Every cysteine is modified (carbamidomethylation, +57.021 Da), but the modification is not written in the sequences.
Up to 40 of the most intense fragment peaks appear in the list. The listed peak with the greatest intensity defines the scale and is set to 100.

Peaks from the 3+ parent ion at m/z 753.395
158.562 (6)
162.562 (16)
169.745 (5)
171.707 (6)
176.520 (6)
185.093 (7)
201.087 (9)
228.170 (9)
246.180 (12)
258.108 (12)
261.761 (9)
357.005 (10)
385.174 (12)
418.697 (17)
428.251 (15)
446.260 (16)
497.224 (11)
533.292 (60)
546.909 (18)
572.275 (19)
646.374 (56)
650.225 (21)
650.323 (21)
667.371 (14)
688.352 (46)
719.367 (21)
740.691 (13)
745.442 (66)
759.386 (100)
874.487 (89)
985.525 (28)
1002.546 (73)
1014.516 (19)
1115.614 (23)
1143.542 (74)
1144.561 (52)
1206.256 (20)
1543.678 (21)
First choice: TTEKEVAPSAEIQEVLSAEVK (0.99)
Share of listed intensity explained: 72%
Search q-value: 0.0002
Peaks accounted for:
y2	246.180
y4	446.260
y5	533.292
y6	646.374
y7	745.442
y8	874.487
y9	1002.546
y10	1115.614
b6	688.352
b7	759.386
b10	1014.516
b11	1143.542
b11++	572.275
y2-H2O	228.170
y4-H2O	428.251
y9-NH3	985.525
b2-H2O	185.093
internal AE	201.087
internal QE	258.108
internal PSAE	385.174

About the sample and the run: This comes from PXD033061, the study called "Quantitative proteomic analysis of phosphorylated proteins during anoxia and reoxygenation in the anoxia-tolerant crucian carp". This sample is of Carassius carassius origin. The sample: material: brain; extract: phosphopeptides (TiO2 enrichment). The peptides come from proteins digested with trypsin. Mass spectrometer: Q Exactive.